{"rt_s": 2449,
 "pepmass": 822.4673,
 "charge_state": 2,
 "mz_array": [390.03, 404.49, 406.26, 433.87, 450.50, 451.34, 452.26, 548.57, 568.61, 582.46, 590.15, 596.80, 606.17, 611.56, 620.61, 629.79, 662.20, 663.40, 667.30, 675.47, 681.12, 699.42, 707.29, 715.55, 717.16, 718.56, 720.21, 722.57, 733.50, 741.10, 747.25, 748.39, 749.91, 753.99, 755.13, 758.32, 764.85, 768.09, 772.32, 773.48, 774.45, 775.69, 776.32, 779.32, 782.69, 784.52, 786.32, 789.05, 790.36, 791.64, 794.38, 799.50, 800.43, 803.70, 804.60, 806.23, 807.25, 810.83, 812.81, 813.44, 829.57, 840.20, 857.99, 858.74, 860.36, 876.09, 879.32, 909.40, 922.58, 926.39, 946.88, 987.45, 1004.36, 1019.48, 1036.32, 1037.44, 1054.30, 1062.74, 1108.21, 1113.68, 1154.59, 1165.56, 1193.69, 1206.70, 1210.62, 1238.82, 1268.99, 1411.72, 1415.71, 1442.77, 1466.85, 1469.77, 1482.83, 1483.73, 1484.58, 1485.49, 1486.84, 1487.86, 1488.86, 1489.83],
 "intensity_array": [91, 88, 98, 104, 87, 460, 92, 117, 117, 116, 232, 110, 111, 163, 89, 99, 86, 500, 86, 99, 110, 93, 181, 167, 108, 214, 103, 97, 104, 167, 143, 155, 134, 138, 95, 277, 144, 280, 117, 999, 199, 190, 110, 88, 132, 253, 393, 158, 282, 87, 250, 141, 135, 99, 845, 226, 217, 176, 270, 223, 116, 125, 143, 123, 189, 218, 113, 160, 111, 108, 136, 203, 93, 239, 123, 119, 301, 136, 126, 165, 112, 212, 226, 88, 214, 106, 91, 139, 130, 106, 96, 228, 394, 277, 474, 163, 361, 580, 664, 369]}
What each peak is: [(451.34, "y1"), (582.46, "y2"), (926.39, "y5"), (1054.30, "y6"), (1238.82, "y8"), (406.26, "b1"), (718.56, "b4"), (1062.74, "b7"), (1193.69, "b8"), (813.44, "p-H2O^2"), (452.26, "y1 isotope")]
Assignment: (tmtpro)-TAIQNTEMK(tmtpro), probability 90%
PTMs: a TMTpro tag on the N-terminus and a TMTpro tag on K9
Molecular formula: C58[13C]14H124N14[15N]4O22S
Calculated monoisotopic mass: 1642.9209 Da
Precursor mass error: -0.5 ppm
Explained intensity: 11%
Bonds covered: 5 of 8
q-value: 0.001
Protein: Utrophin (Utrn, E9Q6R7)
Protein positions: 708-716
Protein's organism: Mus musculus
Observed mass: 1642.920 Da
Order not shown by the fragments: A2-I3, N5-E7

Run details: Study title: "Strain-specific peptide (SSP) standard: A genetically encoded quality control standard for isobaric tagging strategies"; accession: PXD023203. Sample organism: Mus musculus. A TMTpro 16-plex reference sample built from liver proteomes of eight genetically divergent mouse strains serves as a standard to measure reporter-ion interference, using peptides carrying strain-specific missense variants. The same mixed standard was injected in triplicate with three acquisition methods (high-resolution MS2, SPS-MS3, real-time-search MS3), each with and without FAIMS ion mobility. Experimental condition: material: liver; mixed channels: liver from 8 mouse strains (129S1/SvImJ, A/J, C57BL/6J, CAST/EiJ, NOD/ShiLtJ, NZO/HlLtJ, PWK/PhJ, WSB/EiJ). The protein sample was treated with trypsin for digestion. These are CID spectra acquired on Orbitrap Eclipse. Fragments were measured at unit resolution, so match them within 0.5 m/z.